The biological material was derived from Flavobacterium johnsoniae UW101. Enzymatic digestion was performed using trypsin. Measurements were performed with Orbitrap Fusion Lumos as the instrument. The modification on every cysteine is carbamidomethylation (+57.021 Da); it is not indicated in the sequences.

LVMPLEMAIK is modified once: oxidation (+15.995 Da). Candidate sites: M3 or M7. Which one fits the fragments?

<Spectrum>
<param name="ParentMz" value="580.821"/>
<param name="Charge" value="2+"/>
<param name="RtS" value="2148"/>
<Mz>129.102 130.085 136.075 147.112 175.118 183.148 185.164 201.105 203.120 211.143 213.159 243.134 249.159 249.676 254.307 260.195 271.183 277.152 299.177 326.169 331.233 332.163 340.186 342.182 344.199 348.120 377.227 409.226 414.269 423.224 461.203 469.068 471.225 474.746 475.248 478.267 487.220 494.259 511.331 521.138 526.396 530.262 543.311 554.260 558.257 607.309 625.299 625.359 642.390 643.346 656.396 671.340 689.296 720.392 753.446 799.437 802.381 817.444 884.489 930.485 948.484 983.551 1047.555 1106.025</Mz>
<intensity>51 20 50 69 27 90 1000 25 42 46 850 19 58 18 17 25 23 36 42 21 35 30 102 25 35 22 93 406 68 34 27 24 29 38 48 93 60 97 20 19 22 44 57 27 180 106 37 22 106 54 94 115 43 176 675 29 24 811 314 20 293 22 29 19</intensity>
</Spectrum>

With the modification on M7 there is a fit to y7 2+ at 409.226, y6 at 720.392 and y7 at 817.444; with it on M3 there is not. Result: site M7, LVMPLEM(ox)AIK.

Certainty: very strong, 99%
Annotation:
mz,ion
147.11,y1
260.20,y2
331.23,y3
478.27,y4
607.31,y5
720.39,y6
817.44,y7
409.23,y7 2+
948.48,y8
474.75,y8 2+
1047.56,y9
213.16,b2
344.20,b3
129.10,y1-H2O
130.09,y1-NH3
414.27,y4-CH4SO
543.31,y5-CH4SO
656.40,y6-CH4SO
753.45,y7-CH4SO
799.44,y7-H2O
377.23,y7-CH4SO 2+
884.49,y8-CH4SO
983.55,y9-CH4SO
185.16,a2
183.15,int(PL-CO)
211.14,int(PL)
243.13,int(LE)
332.16,int(M(ox)AI)
340.19,int(PLE)
342.18,int(MPL)
348.12,int(EM(ox)A)
461.20,int(LEM(ox)A)
471.23,int(MPLE)
487.22,int(PLEM(ox))
558.26,int(PLEM(ox)A)
671.34,int(PLEM(ox)AI)